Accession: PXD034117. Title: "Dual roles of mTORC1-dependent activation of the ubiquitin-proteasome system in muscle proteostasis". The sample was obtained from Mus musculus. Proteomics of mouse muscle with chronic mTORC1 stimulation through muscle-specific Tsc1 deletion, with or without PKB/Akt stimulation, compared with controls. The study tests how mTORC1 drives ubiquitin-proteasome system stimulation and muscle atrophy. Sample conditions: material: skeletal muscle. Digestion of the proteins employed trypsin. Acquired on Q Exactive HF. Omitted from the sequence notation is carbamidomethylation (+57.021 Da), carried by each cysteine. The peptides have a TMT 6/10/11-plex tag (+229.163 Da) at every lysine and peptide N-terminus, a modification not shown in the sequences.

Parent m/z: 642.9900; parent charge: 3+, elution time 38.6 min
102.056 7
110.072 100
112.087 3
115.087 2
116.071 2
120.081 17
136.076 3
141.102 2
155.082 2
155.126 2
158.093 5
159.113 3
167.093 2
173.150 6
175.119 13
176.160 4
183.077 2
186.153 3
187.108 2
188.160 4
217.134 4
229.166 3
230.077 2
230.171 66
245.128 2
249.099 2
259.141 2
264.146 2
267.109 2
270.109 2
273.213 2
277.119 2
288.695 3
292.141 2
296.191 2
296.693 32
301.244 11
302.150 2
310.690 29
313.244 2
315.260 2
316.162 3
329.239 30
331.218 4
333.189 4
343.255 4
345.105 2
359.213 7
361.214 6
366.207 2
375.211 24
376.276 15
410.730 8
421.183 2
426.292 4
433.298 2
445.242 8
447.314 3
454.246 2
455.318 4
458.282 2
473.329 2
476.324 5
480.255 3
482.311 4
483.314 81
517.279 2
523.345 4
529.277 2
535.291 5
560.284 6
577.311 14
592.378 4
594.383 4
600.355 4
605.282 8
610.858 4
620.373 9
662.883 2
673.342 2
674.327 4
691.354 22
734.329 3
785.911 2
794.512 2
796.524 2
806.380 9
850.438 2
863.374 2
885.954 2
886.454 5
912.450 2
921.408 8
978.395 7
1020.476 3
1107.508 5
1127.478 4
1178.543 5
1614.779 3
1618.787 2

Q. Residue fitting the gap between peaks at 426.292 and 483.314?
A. The gap equals 57.022 and corresponds to glycine (G), which has a residue mass of 57.021.

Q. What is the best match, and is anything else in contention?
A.
1. VPGHEASVDDNPFGTR | 99%

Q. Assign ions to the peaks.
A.
ion	m/z
imm E	102.056
imm H	110.072
imm R-NH3	112.087
imm F	120.081
int. PG	155.082
y1-NH3	158.093
int. SV-CO	159.113
y1	175.119
int. SV	187.108
int. PF-CO	217.134
int. DN	230.077
intact tag	230.171
int. PF	245.128
int. HE-H2O	249.099
y2-NH3	259.141
int. HE	267.109
int. PGH	292.141
a1	301.244
int. PFG	302.150
b4^2	310.690
y3-NH3	316.162
b1	329.239
y3	333.189
int. DDN	345.105
b5-H2O^2	366.207
b5^2	375.211
b6^2	410.730
int. PGHE	421.183
b2	426.292
b7-H2O^2	445.242
b7^2	454.246
a3	455.318
y4	480.255
b3	483.314
y5-NH3	560.284
y5	577.311
a4	592.378
b4	620.373
y6-H2O	673.342
y6-NH3	674.327
y6	691.354
y7	806.380
y8	921.408
y9	1020.476
y10	1107.508
y11	1178.543
Another precursor seems to contribute: EMDEEDKAFK [z=3] - y1 376.276, y2 523.345, y3 594.383, b3 605.282, b4 734.329, b6 978.395